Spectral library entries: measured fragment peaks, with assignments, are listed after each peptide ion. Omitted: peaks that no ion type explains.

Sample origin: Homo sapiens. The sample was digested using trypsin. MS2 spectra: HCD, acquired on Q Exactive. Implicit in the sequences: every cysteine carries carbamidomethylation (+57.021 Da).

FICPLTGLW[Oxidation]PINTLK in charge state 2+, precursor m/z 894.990
120.081   268 <F immonium>
129.102   112 <y1-H2O>
130.086   40 <y1-NH3>
133.043   808 <C(cam) immonium>
147.113   89 <y1>
183.149   145 <int(PL-CO)>
187.144   34 <int(LT-CO)>
211.144   107 <int(PL)>
215.139   37 <int(LT)>
230.096   34 <int(CP-CO)>
233.165   597 <a2>
258.091   75 <int(CP)>
260.197   43 <y2>
261.160   375 <b2>
272.159   32 <int(LTG)>
274.122   41 <int(IC)>
294.181   57 <int(PLT-H2O)>
312.191   96 <int(PLT)>
325.187   71 <int(PIN)>
361.244   61 <y3>
369.213   82 <int(PLTG)>
371.174   318 <int(ICP)>
393.195   48 <a3>
403.180   33 <b3-H2O>
421.190   347 <b3>
426.235   55 <int(PINT)>
458.259   30 <y4-NH3>
472.222   89 <int(CPLT)>
474.235   40 <int(TGLW[Oxidation])>
475.287   164 <y4>
482.297   100 <int(PLTGL)>
518.242   29 <b4>
539.319   39 <int(PINTL)>
588.370   48 <y5>
667.415   42 <y6-H2O>
668.398   54 <y6-NH3>
684.371   143 <int(PLTGLW[Oxidation])>
684.897   59 <y12++>
685.425   682 <y6>
755.905   62 <y13-H2O++>
756.410   64 <y13-H2O++ isotope>
764.911   63 <y13++>
765.414   70 <y13++ isotope>
789.396   45 <b7>
869.487   1000 <y7-H2O>
887.497   367 <y7>
902.479   34 <b8>
1000.584   68 <y8>
1057.603   382 <y9>
1140.643   39 <y10-H2O>
1158.651   352 <y10>
1183.591   62 <b10-H2O>
1271.735   77 <y11>
1350.779   86 <y12-H2O>
1351.776   95 <y12-H2O isotope>
1368.788   579 <y12>
1528.819   62 <y13>
P(correct): 90%